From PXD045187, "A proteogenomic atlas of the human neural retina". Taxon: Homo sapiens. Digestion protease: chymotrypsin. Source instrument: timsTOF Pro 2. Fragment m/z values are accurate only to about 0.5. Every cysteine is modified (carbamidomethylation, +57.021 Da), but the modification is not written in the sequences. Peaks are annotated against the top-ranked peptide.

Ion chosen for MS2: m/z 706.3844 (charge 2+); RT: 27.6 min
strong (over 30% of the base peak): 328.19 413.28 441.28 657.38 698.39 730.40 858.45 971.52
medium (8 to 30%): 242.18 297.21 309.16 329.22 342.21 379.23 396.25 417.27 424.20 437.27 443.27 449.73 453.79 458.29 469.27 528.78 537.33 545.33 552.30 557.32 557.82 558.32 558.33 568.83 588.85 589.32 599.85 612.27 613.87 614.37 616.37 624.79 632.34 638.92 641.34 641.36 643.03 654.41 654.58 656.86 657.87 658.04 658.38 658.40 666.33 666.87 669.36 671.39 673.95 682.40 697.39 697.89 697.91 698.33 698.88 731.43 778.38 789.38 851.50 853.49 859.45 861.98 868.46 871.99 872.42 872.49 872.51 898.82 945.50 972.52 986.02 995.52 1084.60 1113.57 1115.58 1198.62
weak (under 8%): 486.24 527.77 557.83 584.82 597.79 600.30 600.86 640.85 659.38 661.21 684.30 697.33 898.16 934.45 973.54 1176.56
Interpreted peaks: y3+ +ERL (417.27); y4+ +Q (545.33); y5+ +A (616.37); y6+ +N (730.40); y7+ +Q (858.45); y8+ +L (971.52); y8++ (486.24); y9+ +I (1084.60); y10+ +N (1198.62); y10++ (599.85); y11++ +N (656.86); b3+ +VNN (328.19); b4+ +I (441.28); b6+ +LQ (682.40); b9+ +NAQ (995.52); b11++ +ER (640.85); b4-NH3+ (424.20); b5-NH3+ (537.33); a4+ (413.28); prec-H2O++ (697.39); y6+ iso1 (731.43); y7+ iso1 (859.45); y8+ iso1 (972.52)
Possible peptides: {"VNNILQNAQERL": "confident, 99%"}
Formula: C59H102N20O20 | Monoisotopic mass: 1410.7579 Da | Share of listed intensity explained: 40% | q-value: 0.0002 | Protein's organism: Homo sapiens | Precursor neutral mass: 1410.754 Da | Order taken from the database: E10-R11